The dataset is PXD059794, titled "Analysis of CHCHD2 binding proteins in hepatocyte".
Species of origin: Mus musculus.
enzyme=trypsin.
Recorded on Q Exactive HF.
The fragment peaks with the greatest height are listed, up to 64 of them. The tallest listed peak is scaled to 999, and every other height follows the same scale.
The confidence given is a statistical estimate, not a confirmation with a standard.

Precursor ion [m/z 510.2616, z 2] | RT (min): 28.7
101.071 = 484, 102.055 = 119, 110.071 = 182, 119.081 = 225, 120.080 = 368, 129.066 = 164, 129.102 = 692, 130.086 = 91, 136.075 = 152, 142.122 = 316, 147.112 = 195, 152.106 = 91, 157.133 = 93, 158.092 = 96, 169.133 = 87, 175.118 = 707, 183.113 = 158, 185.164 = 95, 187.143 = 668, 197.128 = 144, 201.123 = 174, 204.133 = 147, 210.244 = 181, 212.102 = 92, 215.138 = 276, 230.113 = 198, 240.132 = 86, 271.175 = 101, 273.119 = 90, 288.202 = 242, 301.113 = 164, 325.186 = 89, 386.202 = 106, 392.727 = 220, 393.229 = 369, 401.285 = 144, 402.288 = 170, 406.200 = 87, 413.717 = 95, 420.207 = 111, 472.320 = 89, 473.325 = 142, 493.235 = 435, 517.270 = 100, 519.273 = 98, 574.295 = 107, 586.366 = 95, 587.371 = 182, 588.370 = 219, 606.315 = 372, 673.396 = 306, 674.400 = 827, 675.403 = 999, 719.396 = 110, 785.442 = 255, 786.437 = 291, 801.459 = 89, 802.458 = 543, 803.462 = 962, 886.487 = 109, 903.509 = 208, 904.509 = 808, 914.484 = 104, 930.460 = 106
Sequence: AGGDLLSSGSR [99%]
Molecular formula: C40H70N14O17 | Intensity explained: 18% | Cleavages seen: 6 of 10 | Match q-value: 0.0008 | Residues the ladder does not order: A1-G2, G3-D4, S8-S10
Explained peaks:
mz,ion
101.071,a2
129.066,b2
158.092,a3
175.118,y1
273.119,a4
301.113,b4
406.200,y4
493.235,y5
606.315,y6
719.396,y7
930.460,y10-H2O